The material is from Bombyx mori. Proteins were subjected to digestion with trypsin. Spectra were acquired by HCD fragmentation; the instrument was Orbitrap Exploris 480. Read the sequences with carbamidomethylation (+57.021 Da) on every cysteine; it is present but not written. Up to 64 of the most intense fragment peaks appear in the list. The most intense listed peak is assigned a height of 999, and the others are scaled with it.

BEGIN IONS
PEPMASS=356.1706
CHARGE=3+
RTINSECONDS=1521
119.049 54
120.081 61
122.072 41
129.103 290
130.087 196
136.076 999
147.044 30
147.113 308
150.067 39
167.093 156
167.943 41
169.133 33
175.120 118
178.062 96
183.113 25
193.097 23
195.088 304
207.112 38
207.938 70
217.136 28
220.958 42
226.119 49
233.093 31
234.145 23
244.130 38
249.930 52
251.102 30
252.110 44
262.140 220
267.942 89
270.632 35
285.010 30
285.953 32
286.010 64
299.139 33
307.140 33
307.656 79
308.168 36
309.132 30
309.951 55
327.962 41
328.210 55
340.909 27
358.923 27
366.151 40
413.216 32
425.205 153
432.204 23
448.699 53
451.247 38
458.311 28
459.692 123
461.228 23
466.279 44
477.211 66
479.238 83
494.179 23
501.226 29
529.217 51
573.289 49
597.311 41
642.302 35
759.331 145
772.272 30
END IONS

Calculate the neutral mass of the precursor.
That works out to 1065.490 Da: (m/z − 1.00728) × 3.

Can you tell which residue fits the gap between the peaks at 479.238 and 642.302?
The gap equals 163.064 and corresponds to tyrosine (Y), which has a residue mass of 163.063.

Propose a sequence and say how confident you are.
LGHGGGYYDK [99%]

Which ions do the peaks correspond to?
136.076: imm Y, 147.113: y(1), 195.088: internal GH, 129.103: y(1)-H2O, 262.140: y(2), 130.087: y(1)-NH3, 167.093: internal GH-CO, 425.205: y(3), 759.331: y(7), 479.238: b(6), 477.211: y(9)++, 448.699: y(8)++, 252.110: internal GHG, 244.130: y(2)-H2O, 642.302: b(7), 309.132: internal GHGG, 461.228: b(6)-H2O

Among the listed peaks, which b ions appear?
b6 and b7.